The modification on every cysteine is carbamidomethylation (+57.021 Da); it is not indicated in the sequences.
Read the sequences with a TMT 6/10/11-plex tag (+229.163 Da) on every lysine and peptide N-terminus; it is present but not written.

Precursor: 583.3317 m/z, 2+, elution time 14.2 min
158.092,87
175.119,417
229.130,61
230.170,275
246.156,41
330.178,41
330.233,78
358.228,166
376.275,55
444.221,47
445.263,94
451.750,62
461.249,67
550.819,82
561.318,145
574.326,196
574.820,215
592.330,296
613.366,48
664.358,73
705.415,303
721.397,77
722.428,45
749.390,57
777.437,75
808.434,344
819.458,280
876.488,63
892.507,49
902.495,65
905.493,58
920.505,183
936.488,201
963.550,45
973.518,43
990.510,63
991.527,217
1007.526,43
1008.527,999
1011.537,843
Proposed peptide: QSFLNTAR
Match probability: 99%
Not ruled out: n/a
Modifications: only the fixed ones
Elemental formula: C48[13C]4H85N14[15N]O15
Calculated mass: 1164.6454 Da
Intensity explained: 51%
Backbone bonds with an ion: 7 of 7
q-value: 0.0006
Protein's organism: Chlamydomonas reinhardtii
Order not fixed by the main ion series: none
Annotation:
- y1, 175.119
- y2, 246.156
- y4, 461.249
- y5, 574.326
- y6, 721.397
- y7, 808.434
- b1, 358.228
- b2, 445.263
- b3, 592.330
- b4, 705.415
- b5, 819.458
- b6, 920.505
- y1-NH3, 158.092
- y2-NH3, 229.130
- y3-NH3, 330.178
- y4-NH3, 444.221
- b6-H2O, 902.495
- a1, 330.233
- a6, 892.507
- prec-NH3++, 574.820
- whole tag, 230.170

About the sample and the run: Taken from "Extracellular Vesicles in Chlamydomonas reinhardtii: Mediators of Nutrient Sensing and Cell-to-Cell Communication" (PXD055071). The sample analysed here came from Chlamydomonas reinhardtii. Sample conditions: material: extracellular vesicles from culture medium. Digestion enzyme: trypsin. The mass spectrometer used was Orbitrap Fusion, with HCD as the fragmentation method.